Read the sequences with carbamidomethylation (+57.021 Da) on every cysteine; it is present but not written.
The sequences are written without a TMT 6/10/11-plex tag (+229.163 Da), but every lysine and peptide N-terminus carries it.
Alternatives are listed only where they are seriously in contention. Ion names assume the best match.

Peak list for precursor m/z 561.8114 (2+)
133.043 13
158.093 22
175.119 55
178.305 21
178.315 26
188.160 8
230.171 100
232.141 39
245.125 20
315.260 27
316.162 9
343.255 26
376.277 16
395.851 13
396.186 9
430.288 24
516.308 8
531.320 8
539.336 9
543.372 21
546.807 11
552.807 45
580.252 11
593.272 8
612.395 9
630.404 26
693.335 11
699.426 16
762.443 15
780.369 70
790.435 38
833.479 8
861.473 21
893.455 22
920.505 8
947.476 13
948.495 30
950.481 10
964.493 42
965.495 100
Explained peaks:
175.119,y1 +R
580.252,y5
693.335,y6 +L
780.369,y7 +S
343.255,b1 +L
430.288,b2 +S
543.372,b3 +L
630.404,b4 +S
790.435,b5 +C
861.473,b6 +A
158.093,y1-NH3
245.125,y2-NH3
316.162,y3-NH3
612.395,b4-H2O
315.260,a1
762.443,a5
833.479,a6
552.807,parent-H2O 2+
133.043,imm(C(cam))
230.171,cleaved tag
Best match: LSLSCASR
Estimated probability: 0.99
Monoisotopic mass: 1121.6066 Da
Backbone bonds with an ion: 7 of 7
Precursor neutral mass: 1121.608 Da
Order not fixed by the main ion series: none

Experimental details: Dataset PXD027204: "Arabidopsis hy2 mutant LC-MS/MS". The origin of the sample is Arabidopsis thaliana. Sample details: strain: Col-4; material: seedlings; genotype: wild type; medium: half-strength Murashige and Skoog, 1% sucrose, agar; fraction: 5. Protease for the digest: trypsin. Acquired on Orbitrap Fusion Lumos with HCD.